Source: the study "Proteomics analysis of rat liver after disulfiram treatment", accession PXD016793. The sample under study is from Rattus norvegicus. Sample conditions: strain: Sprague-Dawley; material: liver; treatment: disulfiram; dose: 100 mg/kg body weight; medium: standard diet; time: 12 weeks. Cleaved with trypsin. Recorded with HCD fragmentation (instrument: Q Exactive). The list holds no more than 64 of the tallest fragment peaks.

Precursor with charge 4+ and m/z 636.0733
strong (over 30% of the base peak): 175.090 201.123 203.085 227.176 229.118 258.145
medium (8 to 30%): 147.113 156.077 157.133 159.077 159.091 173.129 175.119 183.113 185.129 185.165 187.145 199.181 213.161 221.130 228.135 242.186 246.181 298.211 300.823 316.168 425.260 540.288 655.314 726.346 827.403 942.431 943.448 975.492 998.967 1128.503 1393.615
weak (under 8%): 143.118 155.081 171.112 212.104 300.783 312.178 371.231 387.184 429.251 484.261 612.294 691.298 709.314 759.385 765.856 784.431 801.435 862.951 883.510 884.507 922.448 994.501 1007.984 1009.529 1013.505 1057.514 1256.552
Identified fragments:
- 175.119: y1
- 312.178: y2
- 425.260: y3
- 540.288: y4
- 655.314: y5
- 726.346: y6
- 827.403: y7
- 942.431: y8
- 1128.503: y9
- 1256.552: y10
- 1393.615: y11
- 765.856: y12^2
- 943.448: y15^2
- 203.085: b2
- 316.168: b3
- 429.251: b4
- 709.314: y6-NH3
- 998.967: y16-NH3^2
- 175.090: a2
- 298.211: internal ALL
- 159.091: imm. W
Putative peptide: MALLVQELLHHQWDTADDIHR [very high]
PTMs: none; Calculated mass: 2540.2594 Da; Intensity explained: 34%; Bonds covered: 16 of 20; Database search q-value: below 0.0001; Residues the ladder does not order: M1-A2, V5-Q6, E7-L9